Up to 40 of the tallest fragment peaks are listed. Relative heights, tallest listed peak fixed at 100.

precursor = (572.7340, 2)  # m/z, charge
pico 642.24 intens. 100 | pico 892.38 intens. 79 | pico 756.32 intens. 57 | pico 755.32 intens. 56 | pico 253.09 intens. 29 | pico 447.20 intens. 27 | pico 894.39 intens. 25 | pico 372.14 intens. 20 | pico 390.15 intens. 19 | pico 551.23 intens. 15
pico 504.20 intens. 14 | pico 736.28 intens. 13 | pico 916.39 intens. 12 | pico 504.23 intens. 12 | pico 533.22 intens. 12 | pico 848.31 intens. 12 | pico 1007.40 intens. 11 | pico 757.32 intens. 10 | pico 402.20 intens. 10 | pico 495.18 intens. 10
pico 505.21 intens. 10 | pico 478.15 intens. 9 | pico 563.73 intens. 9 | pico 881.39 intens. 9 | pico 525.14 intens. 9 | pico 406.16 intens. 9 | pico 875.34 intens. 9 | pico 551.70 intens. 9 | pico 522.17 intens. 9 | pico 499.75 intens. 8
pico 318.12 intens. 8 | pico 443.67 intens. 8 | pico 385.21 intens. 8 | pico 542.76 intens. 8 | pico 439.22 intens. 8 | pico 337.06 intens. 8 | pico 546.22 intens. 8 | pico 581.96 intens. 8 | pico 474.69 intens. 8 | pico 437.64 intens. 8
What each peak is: b2 253.09, b3-H2O 372.14, b3 390.15, y3-NH3 478.15, prec-H2O²⁺ 563.73, y4 642.24, y5 755.32, y6 892.38, y7 1007.40
Leading candidate: HDHIFC[Carbamidomethyl]C[Carbamidomethyl]R
P(correct): 0.99
Competing matches: -
PTMs: carbamidomethylation on C6 and carbamidomethylation on C7
Elemental formula: C47H69N17O13S2
Mass error: -14.6 ppm
Share of listed intensity explained: 47%
Cleavages seen: 4 of 7
Measured neutral mass: 1143.453 Da
Termini: one end was not made by the enzyme
Stretches of unproven order: F5-R8

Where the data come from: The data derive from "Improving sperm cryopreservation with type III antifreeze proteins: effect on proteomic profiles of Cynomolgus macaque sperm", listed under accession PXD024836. The digest was prepared with trypsin. Acquired on timsTOF Pro.